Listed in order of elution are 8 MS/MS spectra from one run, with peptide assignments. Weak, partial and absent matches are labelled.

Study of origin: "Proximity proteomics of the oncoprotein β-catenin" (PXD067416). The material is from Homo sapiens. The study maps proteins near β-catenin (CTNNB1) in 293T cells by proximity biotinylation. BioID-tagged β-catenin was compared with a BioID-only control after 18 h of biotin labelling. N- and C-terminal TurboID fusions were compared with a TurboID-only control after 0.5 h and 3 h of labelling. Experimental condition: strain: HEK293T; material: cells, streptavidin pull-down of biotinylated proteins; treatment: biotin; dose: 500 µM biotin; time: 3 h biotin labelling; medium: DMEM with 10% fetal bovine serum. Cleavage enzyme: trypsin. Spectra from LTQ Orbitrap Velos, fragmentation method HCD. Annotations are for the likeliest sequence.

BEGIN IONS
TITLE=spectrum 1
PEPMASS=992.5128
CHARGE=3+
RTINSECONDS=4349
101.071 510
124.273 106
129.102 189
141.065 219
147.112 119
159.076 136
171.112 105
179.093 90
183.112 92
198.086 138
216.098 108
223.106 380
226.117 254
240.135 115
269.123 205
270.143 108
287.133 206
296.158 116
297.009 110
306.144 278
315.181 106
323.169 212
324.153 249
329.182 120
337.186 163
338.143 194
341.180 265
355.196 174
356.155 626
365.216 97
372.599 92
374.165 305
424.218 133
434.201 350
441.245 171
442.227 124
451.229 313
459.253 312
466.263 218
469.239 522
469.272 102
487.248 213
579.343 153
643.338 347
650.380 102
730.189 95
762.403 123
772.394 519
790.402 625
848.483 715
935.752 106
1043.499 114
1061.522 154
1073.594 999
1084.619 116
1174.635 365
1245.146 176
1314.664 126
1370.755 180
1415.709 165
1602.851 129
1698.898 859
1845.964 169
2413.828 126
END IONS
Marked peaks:
m/z 147.112: y1
m/z 365.216: y3
m/z 183.112: y3 2+
m/z 466.263: y4
m/z 579.343: y5
m/z 650.380: y6
m/z 848.483: y8
m/z 1073.594: y10
m/z 1174.635: y11
m/z 1370.755: y13
m/z 1698.898: y17
m/z 1845.964: y18
m/z 159.076: b2
m/z 287.133: b3
m/z 374.165: b4
m/z 487.248: b5
m/z 129.102: y1-H2O
m/z 141.065: b2-H2O
m/z 269.123: b3-H2O
m/z 356.155: b4-H2O
m/z 469.239: b5-H2O
m/z 459.253: a5
m/z 198.086: internal QS-H2O
m/z 216.098: internal QS
m/z 226.117: internal PQ
m/z 270.143: internal PTA
m/z 323.169: internal PQP
m/z 329.182: internal QSL
m/z 341.180: internal SGPV
m/z 355.196: internal GPVT
m/z 424.218: internal TPQP
m/z 101.071: Q immonium
Putative peptide: GTQSLPTASASKFPSSGPVTPQPTALTFAK via the M+1 peak (likely, 80%)

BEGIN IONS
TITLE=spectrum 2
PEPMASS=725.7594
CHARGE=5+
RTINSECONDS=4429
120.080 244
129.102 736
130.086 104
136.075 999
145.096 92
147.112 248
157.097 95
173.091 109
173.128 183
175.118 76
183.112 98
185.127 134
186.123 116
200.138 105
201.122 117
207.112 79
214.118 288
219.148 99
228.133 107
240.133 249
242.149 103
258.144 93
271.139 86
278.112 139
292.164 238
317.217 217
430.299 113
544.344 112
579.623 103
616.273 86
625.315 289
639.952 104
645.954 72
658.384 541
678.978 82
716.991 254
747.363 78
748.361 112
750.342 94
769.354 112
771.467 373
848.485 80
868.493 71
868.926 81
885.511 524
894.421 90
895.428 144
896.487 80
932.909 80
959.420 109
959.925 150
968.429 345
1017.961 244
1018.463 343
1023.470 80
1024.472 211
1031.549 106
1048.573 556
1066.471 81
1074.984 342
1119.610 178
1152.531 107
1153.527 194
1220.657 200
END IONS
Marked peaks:
m/z 147.112: y1
m/z 317.217: y3
m/z 430.299: y4
m/z 544.344: y5
m/z 658.384: y6
m/z 771.467: y7
m/z 885.511: y8
m/z 1048.573: y9
m/z 1119.610: y10
m/z 1220.657: y11
m/z 292.164: b2
m/z 932.909: b17 2+
m/z 968.429: b18 2+
m/z 645.954: b18 3+
m/z 1017.961: b19 2+
m/z 678.978: b19 3+
m/z 1074.984: b20 2+
m/z 716.991: b20 3+
m/z 129.102: y1-H2O
m/z 130.086: y1-NH3
m/z 1031.549: y9-NH3
m/z 959.420: b18-H2O 2+
m/z 1066.471: b20-NH3 2+
m/z 145.096: internal AT-CO
m/z 157.097: internal VG
m/z 173.091: internal AT
m/z 173.128: internal VT-CO
m/z 183.112: internal VT-H2O
m/z 186.123: internal VN-CO
m/z 200.138: internal NI-CO
m/z 201.122: internal VT
m/z 214.118: internal VN
m/z 228.133: internal NI
m/z 240.133: internal SAV-H2O
m/z 258.144: internal SAV
m/z 271.139: internal NVG
m/z 278.112: internal YN
m/z 136.075: Y immonium
m/z 959.925: b18-H2O 2+ 13C
m/z 1018.463: b19 2+ 13C
Putative peptide: YKYGYNAGEATHHAVDSAVNVGVTAYNINNIGIK via the M+1 peak (very likely, 85%)
Calculated monoisotopic mass: 3622.7805 Da | Matched intensity: 76% | Backbone bonds with an ion: 15 of 33

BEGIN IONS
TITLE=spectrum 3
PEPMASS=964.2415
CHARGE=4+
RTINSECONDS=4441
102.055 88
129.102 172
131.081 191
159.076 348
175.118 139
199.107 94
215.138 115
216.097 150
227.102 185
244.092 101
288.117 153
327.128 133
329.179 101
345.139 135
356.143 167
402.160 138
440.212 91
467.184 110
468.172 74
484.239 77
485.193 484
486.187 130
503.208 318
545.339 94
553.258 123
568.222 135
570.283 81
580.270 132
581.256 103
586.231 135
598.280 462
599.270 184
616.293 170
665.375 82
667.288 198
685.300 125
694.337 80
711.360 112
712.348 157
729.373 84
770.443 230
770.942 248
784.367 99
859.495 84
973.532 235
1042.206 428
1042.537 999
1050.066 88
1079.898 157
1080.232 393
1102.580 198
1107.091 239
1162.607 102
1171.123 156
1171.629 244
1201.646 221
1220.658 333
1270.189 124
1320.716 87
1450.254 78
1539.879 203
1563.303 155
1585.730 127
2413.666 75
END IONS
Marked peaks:
m/z 175.118: y1
m/z 545.339: y5
m/z 859.495: y8
m/z 973.532: y9
m/z 1102.580: y10
m/z 1201.646: y11
m/z 665.375: y12 2+
m/z 1539.879: y14
m/z 770.443: y14 2+
m/z 1050.066: y20 2+
m/z 1107.091: y21 2+
m/z 1171.123: y22 2+
m/z 1220.658: y23 2+
m/z 1270.189: y24 2+
m/z 1320.716: y25 2+
m/z 1042.206: y29 3+
m/z 1079.898: y30 3+
m/z 159.076: b2
m/z 288.117: b3
m/z 402.160: b4
m/z 503.208: b5
m/z 616.293: b6
m/z 729.373: b7
m/z 1162.607: y22-NH3 2+
m/z 485.193: b5-H2O
m/z 598.280: b6-H2O
m/z 599.270: b6-NH3
m/z 711.360: b7-H2O
m/z 712.348: b7-NH3
m/z 131.081: a2
m/z 199.107: internal PE-CO
m/z 215.138: internal TI
m/z 216.097: internal NT
m/z 227.102: internal PE
m/z 244.092: internal EN
m/z 327.128: internal ENT-H2O
m/z 329.179: internal NTI
m/z 345.139: internal ENT
m/z 356.143: internal PEE
m/z 586.231: internal PEEET
m/z 685.300: internal PEEETV
m/z 102.055: E immonium
m/z 770.942: y14 2+ 13C
m/z 1042.537: y29 3+ 13C
m/z 1080.232: y30 3+ 13C
m/z 1171.629: y22 2+ 13C
Putative peptide: SAENTILPEEETVVQNTSAGKDPLKVENSQVTVAVR via the M+1 peak (likely, 80%)

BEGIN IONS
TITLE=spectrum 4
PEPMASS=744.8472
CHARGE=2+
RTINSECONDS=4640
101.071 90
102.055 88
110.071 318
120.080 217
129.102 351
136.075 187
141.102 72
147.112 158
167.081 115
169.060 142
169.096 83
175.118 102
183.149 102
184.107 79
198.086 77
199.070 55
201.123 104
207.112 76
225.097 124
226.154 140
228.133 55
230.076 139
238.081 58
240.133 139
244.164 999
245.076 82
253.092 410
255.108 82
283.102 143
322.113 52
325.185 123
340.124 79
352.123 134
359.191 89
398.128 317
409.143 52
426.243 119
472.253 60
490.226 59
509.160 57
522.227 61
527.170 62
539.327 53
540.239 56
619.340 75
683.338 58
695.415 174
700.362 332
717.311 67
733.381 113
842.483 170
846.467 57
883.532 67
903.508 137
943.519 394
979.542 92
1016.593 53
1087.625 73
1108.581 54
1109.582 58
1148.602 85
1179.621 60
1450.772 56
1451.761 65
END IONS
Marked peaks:
m/z 147.112: y1
m/z 244.164: y2
m/z 359.191: y3
m/z 619.340: y5
m/z 733.381: y6
m/z 846.467: y7
m/z 943.519: y8
m/z 129.102: y1-H2O
m/z 226.154: y2-H2O
m/z 169.060: b2-H2O
m/z 283.102: b4-H2O
m/z 398.128: b5-H2O
m/z 527.170: b6-H2O
m/z 102.055: a1
m/z 230.076: internal GGD
m/z 325.185: internal PLN
m/z 472.253: internal PLNF
m/z 490.226: internal NFLD
m/z 700.362: internal PLNFLD
m/z 120.080: F immonium
Putative peptide: EGGGDEPLNFLDPK via the M+1 peak (very likely, 90%)
Calculated monoisotopic mass: 1486.6940 Da | Matched intensity: 48% | Backbone bonds with an ion: 7 of 13

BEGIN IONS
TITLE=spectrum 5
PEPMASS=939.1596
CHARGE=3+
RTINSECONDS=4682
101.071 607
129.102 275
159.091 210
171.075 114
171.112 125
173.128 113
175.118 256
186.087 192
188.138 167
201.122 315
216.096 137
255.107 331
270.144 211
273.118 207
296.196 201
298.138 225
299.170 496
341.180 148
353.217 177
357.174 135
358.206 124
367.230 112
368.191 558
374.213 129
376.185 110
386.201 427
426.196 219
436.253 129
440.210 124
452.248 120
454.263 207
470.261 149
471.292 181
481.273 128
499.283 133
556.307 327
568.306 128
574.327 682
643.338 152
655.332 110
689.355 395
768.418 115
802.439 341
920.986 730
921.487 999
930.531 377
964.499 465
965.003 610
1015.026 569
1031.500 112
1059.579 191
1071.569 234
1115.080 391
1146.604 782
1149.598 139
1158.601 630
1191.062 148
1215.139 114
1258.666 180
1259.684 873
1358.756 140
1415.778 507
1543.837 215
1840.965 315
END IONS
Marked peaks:
m/z 175.118: y1
m/z 374.213: y3
m/z 574.327: y5
m/z 689.355: y6
m/z 802.439: y7
m/z 930.531: y8
m/z 1059.579: y9
m/z 1146.604: y10
m/z 1259.684: y11
m/z 1358.756: y12
m/z 1415.778: y13
m/z 1543.837: y14
m/z 1840.965: y17
m/z 920.986: y17 2+
m/z 964.499: y18 2+
m/z 1015.026: y19 2+
m/z 1115.080: y21 2+
m/z 1158.601: y22 2+
m/z 1215.139: y23 2+
m/z 1258.666: y24 2+
m/z 171.112: b2
m/z 299.170: b3
m/z 386.201: b4
m/z 499.283: b5
m/z 1071.569: b11
m/z 1149.598: y22-H2O 2+
m/z 368.191: b4-H2O
m/z 481.273: b5-H2O
m/z 568.306: b6-H2O
m/z 655.332: b7-H2O
m/z 768.418: b8-H2O
m/z 358.206: a4
m/z 471.292: a5
m/z 173.128: internal SL-CO
m/z 186.087: internal GQ
m/z 201.122: internal SL
m/z 216.096: internal QS
m/z 255.107: internal GQS-H2O
m/z 273.118: internal GQS
m/z 298.138: internal PAE
m/z 357.174: internal TSPA
m/z 426.196: internal PAEQ
m/z 101.071: Q immonium
m/z 921.487: y17 2+ 13C
m/z 965.003: y18 2+ 13C
Putative peptide: IGQSLSSLTSPAEQGVLSEKIDSLQAR via the M+1 peak (very likely, 90%)
Calculated monoisotopic mass: 2813.4771 Da | Matched intensity: 83% | Backbone bonds with an ion: 21 of 26

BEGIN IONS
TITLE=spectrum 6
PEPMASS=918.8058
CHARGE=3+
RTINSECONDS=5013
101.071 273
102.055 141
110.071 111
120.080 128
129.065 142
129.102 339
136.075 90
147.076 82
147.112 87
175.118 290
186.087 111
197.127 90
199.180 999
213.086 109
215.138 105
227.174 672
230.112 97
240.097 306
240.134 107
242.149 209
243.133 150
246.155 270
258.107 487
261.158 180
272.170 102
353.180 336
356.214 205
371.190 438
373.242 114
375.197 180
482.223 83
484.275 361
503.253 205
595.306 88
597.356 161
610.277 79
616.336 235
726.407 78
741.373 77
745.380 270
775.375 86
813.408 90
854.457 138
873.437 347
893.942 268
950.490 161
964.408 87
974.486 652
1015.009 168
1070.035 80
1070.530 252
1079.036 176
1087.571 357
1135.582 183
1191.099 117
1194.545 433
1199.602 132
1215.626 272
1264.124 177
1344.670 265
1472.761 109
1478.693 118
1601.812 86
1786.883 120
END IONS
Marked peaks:
m/z 175.118: y1
m/z 246.155: y2
m/z 375.197: y3
m/z 503.253: y4
m/z 616.336: y5
m/z 745.380: y6
m/z 873.437: y7
m/z 974.486: y8
m/z 1087.571: y9
m/z 1215.626: y10
m/z 1344.670: y11
m/z 1472.761: y12
m/z 1601.812: y13
m/z 1786.883: y15
m/z 893.942: y15 2+
m/z 950.490: y16 2+
m/z 1015.009: y17 2+
m/z 1079.036: y18 2+
m/z 1135.582: y19 2+
m/z 1199.602: y20 2+
m/z 1264.124: y21 2+
m/z 227.174: b2
m/z 356.214: b3
m/z 484.275: b4
m/z 597.356: b5
m/z 854.457: b7
m/z 1070.035: y18-H2O 2+
m/z 1191.099: y20-NH3 2+
m/z 199.180: a2
m/z 186.087: internal GQ
m/z 197.127: internal LT-H2O
m/z 215.138: internal LT
m/z 230.112: internal TQ
m/z 240.097: internal EQ-H2O
m/z 242.149: internal QL
m/z 243.133: internal LE
m/z 258.107: internal EQ
m/z 353.180: internal LEQ-H2O
m/z 371.190: internal LEQ
m/z 101.071: Q immonium
m/z 102.055: E immonium
m/z 1070.530: y18-H2O 2+ 13C
Putative peptide: LLEQLQEIGQEKEQLTQELQEAR via the M+1 peak (very likely, 90%)
Calculated monoisotopic mass: 2752.4243 Da | Matched intensity: 79% | Backbone bonds with an ion: 20 of 22

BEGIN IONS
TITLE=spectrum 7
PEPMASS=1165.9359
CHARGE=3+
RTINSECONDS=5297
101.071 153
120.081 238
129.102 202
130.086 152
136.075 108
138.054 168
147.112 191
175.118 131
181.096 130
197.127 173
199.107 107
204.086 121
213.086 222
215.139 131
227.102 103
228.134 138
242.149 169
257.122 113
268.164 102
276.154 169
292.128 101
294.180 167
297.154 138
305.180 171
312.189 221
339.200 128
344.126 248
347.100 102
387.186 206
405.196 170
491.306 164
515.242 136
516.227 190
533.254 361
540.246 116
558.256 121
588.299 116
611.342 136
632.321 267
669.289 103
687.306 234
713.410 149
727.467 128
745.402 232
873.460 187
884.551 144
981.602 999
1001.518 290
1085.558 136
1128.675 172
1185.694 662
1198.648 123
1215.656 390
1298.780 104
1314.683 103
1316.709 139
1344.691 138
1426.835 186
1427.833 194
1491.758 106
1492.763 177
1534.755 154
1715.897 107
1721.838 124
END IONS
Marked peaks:
m/z 147.112: y1
m/z 276.154: y2
m/z 405.196: y3
m/z 533.254: y4
m/z 632.321: y5
m/z 745.402: y6
m/z 873.460: y7
m/z 1001.518: y8
m/z 1344.691: y11
m/z 1491.758: y12
m/z 1721.838: y14
m/z 292.128: b2
m/z 1215.656: b11
m/z 1316.709: b12
m/z 129.102: y1-H2O
m/z 130.086: y1-NH3
m/z 387.186: y3-H2O
m/z 515.242: y4-H2O
m/z 516.227: y4-NH3
m/z 1492.763: y26-H2O 2+
m/z 588.299: b5-NH3
m/z 1085.558: b10-NH3
m/z 1198.648: b11-NH3
m/z 101.071: a1
m/z 257.122: internal AAN
m/z 294.180: internal LTP-H2O
m/z 312.189: internal LTP
m/z 344.126: internal PDM
m/z 558.256: internal PDMIT
m/z 687.306: internal PDMITE
m/z 120.081: F immonium
m/z 136.075: Y immonium
Putative peptide: QYSLLQAANLLTPDMITEFETLQQLVQEEK via the M+2 peak (likely, 75%); QYSLLQAAN[Deamidated]LLTPDMITEFETLQQLVQEEK via the M+1 peak (long shot, 10%)

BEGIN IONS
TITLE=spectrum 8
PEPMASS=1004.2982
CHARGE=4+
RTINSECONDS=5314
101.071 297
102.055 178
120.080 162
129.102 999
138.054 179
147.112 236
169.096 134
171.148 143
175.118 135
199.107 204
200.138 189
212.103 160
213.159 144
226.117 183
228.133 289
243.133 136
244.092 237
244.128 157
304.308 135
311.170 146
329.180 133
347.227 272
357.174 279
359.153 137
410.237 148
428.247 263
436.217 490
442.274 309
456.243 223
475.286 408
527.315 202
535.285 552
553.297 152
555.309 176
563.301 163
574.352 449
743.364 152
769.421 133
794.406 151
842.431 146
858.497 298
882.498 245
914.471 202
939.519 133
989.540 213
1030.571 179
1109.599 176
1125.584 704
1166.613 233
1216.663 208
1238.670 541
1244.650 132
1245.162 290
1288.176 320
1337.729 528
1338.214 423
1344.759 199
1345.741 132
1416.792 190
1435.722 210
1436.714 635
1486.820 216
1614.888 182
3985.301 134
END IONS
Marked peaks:
m/z 147.112: y1
m/z 347.227: y3
m/z 475.286: y4
m/z 574.352: y5
m/z 858.497: y8
m/z 989.540: y9
m/z 1216.663: y11
m/z 1344.759: y12
m/z 1486.820: y14
m/z 1614.888: y15
m/z 1166.613: y22 2+
m/z 1244.650: y24 2+
m/z 1288.176: y25 2+
m/z 428.247: b4
m/z 527.315: b5
m/z 769.421: b7
m/z 882.498: b8
m/z 939.519: b9
m/z 1125.584: b11
m/z 563.301: b11 2+
m/z 1238.670: b12
m/z 1337.729: b13
m/z 129.102: y1-H2O
m/z 410.237: b4-H2O
m/z 226.117: internal VSG-H2O
m/z 228.133: internal LGG
m/z 244.092: internal GGE
m/z 244.128: internal VSG
m/z 311.170: internal KAE-H2O
m/z 329.180: internal KAE
m/z 357.174: internal EVQ
m/z 359.153: internal SGVD
m/z 101.071: Q immonium
m/z 102.055: E immonium
m/z 1245.162: y24 2+ 13C
m/z 1345.741: y12 13C
Putative peptide: VKAEVQNLGGELVVSGVDSAMSLIQAAKNLMNAVVQTVK via the M+3 peak (near certain, 98%)
Calculated monoisotopic mass: 4010.1544 Da | Matched intensity: 61% | Backbone bonds with an ion: 21 of 38 | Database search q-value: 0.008